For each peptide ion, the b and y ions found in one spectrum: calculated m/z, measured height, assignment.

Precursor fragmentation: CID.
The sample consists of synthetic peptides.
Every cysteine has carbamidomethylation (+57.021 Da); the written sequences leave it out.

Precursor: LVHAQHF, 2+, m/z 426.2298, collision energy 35
x=166.086 | i=4 | annotation=y1; x=213.160 | i=4 | annotation=b2; x=303.145 | i=4 | annotation=y2; x=320.154 | i=100 | annotation=y5++; x=343.690 | i=14 | annotation=b6++
x=350.219 | i=11 | annotation=b3; x=369.688 | i=9 | annotation=y6++; x=502.241 | i=13 | annotation=y4; x=549.314 | i=2 | annotation=b5; x=639.300 | i=21 | annotation=y5
x=686.373 | i=5 | annotation=b6

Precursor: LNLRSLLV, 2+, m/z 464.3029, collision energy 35
x=228.134 | i=15 | annotation=b2; x=231.170 | i=33 | annotation=y2; x=341.218 | i=10 | annotation=b3; x=349.221 | i=10 | annotation=b6++; x=405.763 | i=72 | annotation=b7++
x=407.761 | i=31 | annotation=y7++; x=431.286 | i=5 | annotation=y4; x=497.319 | i=10 | annotation=b4; x=584.352 | i=5 | annotation=b5; x=587.388 | i=10 | annotation=y5
x=697.436 | i=79 | annotation=b6; x=700.472 | i=31 | annotation=y6; x=810.520 | i=100 | annotation=b7; x=814.515 | i=10 | annotation=y7

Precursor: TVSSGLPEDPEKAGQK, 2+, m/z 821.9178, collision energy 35
x=332.193 | i=1 | annotation=y3; x=403.230 | i=3 | annotation=y4; x=531.325 | i=4 | annotation=y5; x=545.293 | i=7 | annotation=b6; x=549.775 | i=8 | annotation=y10++
x=606.317 | i=2 | annotation=y11++; x=634.828 | i=3 | annotation=y12++; x=678.344 | i=4 | annotation=y13++; x=721.860 | i=28 | annotation=y14++; x=757.420 | i=47 | annotation=y7
x=771.388 | i=2 | annotation=b8; x=872.447 | i=6 | annotation=y8; x=886.415 | i=10 | annotation=b9; x=1001.490 | i=2 | annotation=y9; x=1098.543 | i=100 | annotation=y10
x=1112.511 | i=1 | annotation=b11; x=1211.627 | i=3 | annotation=y11; x=1268.648 | i=3 | annotation=y12; x=1311.643 | i=2 | annotation=b13; x=1355.680 | i=1 | annotation=y13
x=1442.712 | i=3 | annotation=y14; x=1496.723 | i=2 | annotation=b15

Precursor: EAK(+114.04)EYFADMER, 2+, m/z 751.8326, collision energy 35
x=304.162 | i=10 | annotation=y2; x=311.137 | i=3 | annotation=y5++; x=368.169 | i=4 | annotation=b5++; x=435.202 | i=37 | annotation=y3; x=441.703 | i=1 | annotation=b6++
x=443.225 | i=27 | annotation=b3; x=466.203 | i=3 | annotation=y7++; x=477.222 | i=2 | annotation=b7++; x=530.724 | i=4 | annotation=y8++; x=550.229 | i=45 | annotation=y4
x=572.267 | i=9 | annotation=b4; x=621.266 | i=74 | annotation=y5; x=651.793 | i=100 | annotation=y9++; x=687.311 | i=12 | annotation=y10++; x=735.331 | i=10 | annotation=b5
x=768.334 | i=78 | annotation=y6; x=882.399 | i=8 | annotation=b6; x=931.398 | i=100 | annotation=y7; x=953.436 | i=7 | annotation=b7; x=1060.440 | i=83 | annotation=y8
x=1068.463 | i=7 | annotation=b8; x=1199.504 | i=2 | annotation=b9; x=1302.578 | i=1 | annotation=y9; x=1328.546 | i=5 | annotation=b10

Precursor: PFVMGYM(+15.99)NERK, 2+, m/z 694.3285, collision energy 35
x=245.128 | i=56 | annotation=b2; x=303.214 | i=19 | annotation=y2; x=344.197 | i=66 | annotation=b3; x=428.703 | i=2 | annotation=y6++; x=432.257 | i=6 | annotation=y3
x=457.213 | i=6 | annotation=y7++; x=475.237 | i=20 | annotation=b4; x=522.734 | i=11 | annotation=y8++; x=532.259 | i=8 | annotation=b5; x=546.299 | i=16 | annotation=y4
x=572.268 | i=63 | annotation=y9++; x=621.276 | i=26 | annotation=b10++; x=645.802 | i=19 | annotation=y10++; x=842.358 | i=7 | annotation=b7; x=856.398 | i=21 | annotation=y6
x=913.420 | i=100 | annotation=y7; x=956.400 | i=2 | annotation=b8; x=1044.460 | i=84 | annotation=y8; x=1085.443 | i=19 | annotation=b9; x=1143.529 | i=37 | annotation=y9
x=1241.544 | i=23 | annotation=b10; x=1290.597 | i=2 | annotation=y10

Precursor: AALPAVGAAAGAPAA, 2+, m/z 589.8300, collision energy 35
x=256.166 | i=14 | annotation=b3; x=258.145 | i=17 | annotation=y3; x=329.182 | i=6 | annotation=y4; x=353.218 | i=2 | annotation=b4; x=386.203 | i=16 | annotation=y5
x=424.255 | i=27 | annotation=b5; x=457.241 | i=20 | annotation=y6; x=523.324 | i=98 | annotation=b6; x=528.278 | i=59 | annotation=y7; x=580.345 | i=33 | annotation=b7
x=599.315 | i=11 | annotation=y8; x=651.382 | i=54 | annotation=b8; x=656.336 | i=100 | annotation=y9; x=722.420 | i=39 | annotation=b9; x=755.405 | i=40 | annotation=y10
x=793.457 | i=27 | annotation=b10; x=826.442 | i=2 | annotation=y11; x=850.478 | i=5 | annotation=b11; x=921.515 | i=27 | annotation=b12; x=923.495 | i=51 | annotation=y12
x=1018.568 | i=5 | annotation=b13

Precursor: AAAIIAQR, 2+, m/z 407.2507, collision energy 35
x=143.081 | i=9 | annotation=b2; x=175.119 | i=13 | annotation=y1; x=214.119 | i=19 | annotation=b3; x=244.153 | i=1 | annotation=y4++; x=300.695 | i=6 | annotation=y5++
x=303.178 | i=15 | annotation=y2; x=327.203 | i=51 | annotation=b4; x=336.214 | i=23 | annotation=y6++; x=371.732 | i=6 | annotation=y7++; x=374.215 | i=49 | annotation=y3
x=440.287 | i=33 | annotation=b5; x=487.299 | i=100 | annotation=y4; x=511.324 | i=13 | annotation=b6; x=600.383 | i=25 | annotation=y5; x=639.382 | i=8 | annotation=b7
x=671.420 | i=32 | annotation=y6; x=742.457 | i=1 | annotation=y7

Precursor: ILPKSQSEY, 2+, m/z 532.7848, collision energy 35
x=182.081 | i=7 | annotation=y1; x=226.665 | i=2 | annotation=b4++; x=227.175 | i=30 | annotation=b2; x=311.124 | i=1 | annotation=y2; x=398.156 | i=2 | annotation=y3
x=419.701 | i=81 | annotation=y7++; x=442.248 | i=12 | annotation=b8++; x=452.323 | i=2 | annotation=b4; x=476.243 | i=3 | annotation=y8++; x=526.214 | i=1 | annotation=y4
x=613.246 | i=2 | annotation=y5; x=667.414 | i=2 | annotation=b6; x=754.446 | i=2 | annotation=b7; x=838.394 | i=100 | annotation=y7; x=883.488 | i=11 | annotation=b8